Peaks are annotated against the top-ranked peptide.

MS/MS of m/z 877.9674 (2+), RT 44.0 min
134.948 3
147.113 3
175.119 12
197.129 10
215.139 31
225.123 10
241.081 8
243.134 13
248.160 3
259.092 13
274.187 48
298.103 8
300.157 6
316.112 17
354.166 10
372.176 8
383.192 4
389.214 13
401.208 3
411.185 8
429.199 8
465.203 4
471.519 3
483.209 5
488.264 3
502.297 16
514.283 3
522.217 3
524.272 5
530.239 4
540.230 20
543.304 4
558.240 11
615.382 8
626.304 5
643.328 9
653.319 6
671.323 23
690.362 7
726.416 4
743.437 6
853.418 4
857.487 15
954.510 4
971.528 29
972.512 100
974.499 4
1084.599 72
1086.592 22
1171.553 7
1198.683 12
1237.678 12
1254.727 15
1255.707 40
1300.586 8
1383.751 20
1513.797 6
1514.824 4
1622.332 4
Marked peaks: 175.119 (y1 +R), 274.187 (y2 +V), 389.214 (y3 +D), 502.297 (y4 +L), 615.382 (y5 +I), 743.437 (y6 +Q), 857.487 (y7 +N), 971.528 (y8 +N), 1383.751 (y12), 243.134 (b2 +EI), 372.176 (b3 +E), 558.240 (b5 +EG), 671.323 (b6 +L), 726.416 (y6-NH3), 1237.678 (y11-NH3), 225.123 (b2-H2O), 354.166 (b3-H2O), 483.209 (b4-H2O), 540.230 (b5-H2O), 653.319 (b6-H2O), 215.139 (a2), 643.328 (a6), 241.081 (int(EE-H2O)), 259.092 (int(EE)), 298.103 (int(EEG-H2O)), 300.157 (int(EGL)), 316.112 (int(EEG)), 429.199 (int(IEEG))
ID: EIEEGLINNQILDVR
Estimated probability: 99%
Modifications: none
Elemental formula: C75H127N21O27
Calculated monoisotopic mass: 1753.9210 Da
Intensity explained: 51%
Bond coverage: 12 of 14
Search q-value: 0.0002
Residues the ladder does not order: E1-I2, E4-G5

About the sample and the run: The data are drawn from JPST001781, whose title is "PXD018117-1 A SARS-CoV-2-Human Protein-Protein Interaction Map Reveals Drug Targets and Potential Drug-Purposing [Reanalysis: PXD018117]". Proteins were digested with trypsin. The spectra were recorded on Q Exactive Plus.